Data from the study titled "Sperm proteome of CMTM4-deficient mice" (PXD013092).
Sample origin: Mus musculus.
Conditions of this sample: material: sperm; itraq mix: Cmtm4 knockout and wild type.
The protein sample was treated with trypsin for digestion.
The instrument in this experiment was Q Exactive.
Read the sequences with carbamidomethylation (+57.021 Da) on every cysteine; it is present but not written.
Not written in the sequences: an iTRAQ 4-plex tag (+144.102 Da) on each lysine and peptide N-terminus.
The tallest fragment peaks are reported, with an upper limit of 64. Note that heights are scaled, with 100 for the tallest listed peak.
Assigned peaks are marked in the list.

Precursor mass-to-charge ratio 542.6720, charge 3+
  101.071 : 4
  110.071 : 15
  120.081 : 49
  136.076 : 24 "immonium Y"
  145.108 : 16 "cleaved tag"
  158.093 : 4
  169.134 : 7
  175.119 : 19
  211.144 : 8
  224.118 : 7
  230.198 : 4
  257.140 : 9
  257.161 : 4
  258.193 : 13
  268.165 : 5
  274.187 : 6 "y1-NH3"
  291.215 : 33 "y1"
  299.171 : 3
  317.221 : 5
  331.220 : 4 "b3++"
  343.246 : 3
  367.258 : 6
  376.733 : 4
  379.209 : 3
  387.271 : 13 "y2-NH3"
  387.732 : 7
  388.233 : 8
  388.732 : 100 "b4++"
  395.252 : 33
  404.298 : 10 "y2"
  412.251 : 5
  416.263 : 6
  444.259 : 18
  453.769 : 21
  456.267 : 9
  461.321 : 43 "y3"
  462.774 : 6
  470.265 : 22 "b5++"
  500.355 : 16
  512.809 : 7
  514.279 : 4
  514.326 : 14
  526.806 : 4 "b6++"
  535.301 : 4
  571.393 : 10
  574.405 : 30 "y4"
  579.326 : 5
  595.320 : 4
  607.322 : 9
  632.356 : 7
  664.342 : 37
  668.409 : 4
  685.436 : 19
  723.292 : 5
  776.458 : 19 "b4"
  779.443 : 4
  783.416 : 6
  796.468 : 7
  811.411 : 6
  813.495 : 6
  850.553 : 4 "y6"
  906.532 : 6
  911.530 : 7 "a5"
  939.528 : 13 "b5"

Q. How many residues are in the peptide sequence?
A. Its length is 10 residues.

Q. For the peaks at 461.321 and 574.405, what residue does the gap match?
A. The residue mass of leucine or isoleucine (L/I) is 113.084, which matches the gap of 113.084.

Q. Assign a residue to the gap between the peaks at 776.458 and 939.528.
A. It works out to 163.070, which fits tyrosine (Y) (residue mass 163.063).

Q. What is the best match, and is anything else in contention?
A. MKLDYILGLK 0.99

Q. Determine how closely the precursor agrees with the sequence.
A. The calculated m/z equals 542.6723; accordingly, the error equals -0.6 ppm.

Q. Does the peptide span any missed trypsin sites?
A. Yes, 1: after K2.

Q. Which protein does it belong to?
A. Small ribosomal subunit protein uS4 (Rps9, Q6ZWN5), residues 92 to 101.

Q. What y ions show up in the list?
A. y1, y2, y3, y4 and y6.